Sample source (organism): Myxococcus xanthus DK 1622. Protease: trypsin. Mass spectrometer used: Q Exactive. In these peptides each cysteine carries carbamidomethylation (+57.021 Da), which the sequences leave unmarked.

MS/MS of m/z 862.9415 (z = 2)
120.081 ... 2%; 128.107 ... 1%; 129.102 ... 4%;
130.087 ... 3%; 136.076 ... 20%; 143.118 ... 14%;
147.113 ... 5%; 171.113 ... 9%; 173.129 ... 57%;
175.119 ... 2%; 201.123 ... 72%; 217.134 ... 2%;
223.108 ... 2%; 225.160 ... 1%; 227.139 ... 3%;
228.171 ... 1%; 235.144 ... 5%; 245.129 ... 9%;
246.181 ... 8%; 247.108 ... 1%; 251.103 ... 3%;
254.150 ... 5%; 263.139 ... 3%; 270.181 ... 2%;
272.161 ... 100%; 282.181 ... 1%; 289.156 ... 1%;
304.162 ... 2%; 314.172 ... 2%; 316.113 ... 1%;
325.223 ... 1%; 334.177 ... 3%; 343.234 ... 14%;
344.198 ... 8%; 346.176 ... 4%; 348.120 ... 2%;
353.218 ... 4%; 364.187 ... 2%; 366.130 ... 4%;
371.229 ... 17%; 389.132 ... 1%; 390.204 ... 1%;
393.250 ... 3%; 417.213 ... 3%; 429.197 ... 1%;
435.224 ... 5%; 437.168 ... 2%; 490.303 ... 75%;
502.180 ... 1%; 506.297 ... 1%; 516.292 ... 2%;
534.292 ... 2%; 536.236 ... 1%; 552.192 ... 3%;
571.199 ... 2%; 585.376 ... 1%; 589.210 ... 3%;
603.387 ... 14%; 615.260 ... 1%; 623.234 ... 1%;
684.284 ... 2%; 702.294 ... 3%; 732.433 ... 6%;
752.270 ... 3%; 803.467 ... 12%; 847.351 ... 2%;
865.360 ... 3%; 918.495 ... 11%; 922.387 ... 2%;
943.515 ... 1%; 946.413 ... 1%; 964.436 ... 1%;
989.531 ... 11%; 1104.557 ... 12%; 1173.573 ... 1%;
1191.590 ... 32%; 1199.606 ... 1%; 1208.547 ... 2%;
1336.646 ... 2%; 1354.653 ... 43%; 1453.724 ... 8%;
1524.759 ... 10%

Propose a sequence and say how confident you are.
  TVAVYSDADAELPFVK (prob. 0.99)

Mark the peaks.
120.081 [F immonium]; 129.102 [y(1)-H2O]; 130.087 [y(1)-NH3]; 136.076 [Y immonium]; 143.118 [internal VA-CO]; 147.113 [y(1)]; 171.113 [internal VA]; 173.129 [a(2)]; 201.123 [b(2)]; 217.134 [internal PF-CO]; 223.108 [internal YS-CO]; 228.171 [y(2)-H2O]; 235.144 [internal VY-CO]; 245.129 [internal PF]; 246.181 [y(2)]; 251.103 [internal YS]; 254.150 [b(3)-H2O]; 263.139 [internal VY]; 270.181 [internal VAV]; 272.161 [b(3)]; 314.172 [internal AEL]; 316.113 [internal DAE]; 334.177 [internal AVY]; 343.234 [a(4)]; 344.198 [internal PFV]; 348.120 [internal YSD-H2O]; 353.218 [b(4)-H2O]; 366.130 [internal YSD]; 371.229 [b(4)]; 389.132 [internal SDAD]; 393.250 [y(3)]; 429.197 [internal DAEL]; 437.168 [internal YSDA]; 490.303 [y(4)]; 506.297 [a(5)]; 534.292 [b(5)]; 603.387 [y(5)]; 732.433 [y(6)]; 803.467 [y(7)]; 918.495 [y(8)]; 989.531 [y(9)]; 1104.557 [y(10)]; 1173.573 [y(11)-H2O]; 1191.590 [y(11)]; 1336.646 [y(12)-H2O]; 1354.653 [y(12)]; 1453.724 [y(13)]; 1524.759 [y(14)]

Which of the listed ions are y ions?
y1, y2, y3, y4, y5, y6, y7, y8, y9, y10, y11, y12, y13 and y14.

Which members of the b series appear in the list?
b2, b3, b4 and b5.

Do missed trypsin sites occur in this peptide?
There are none.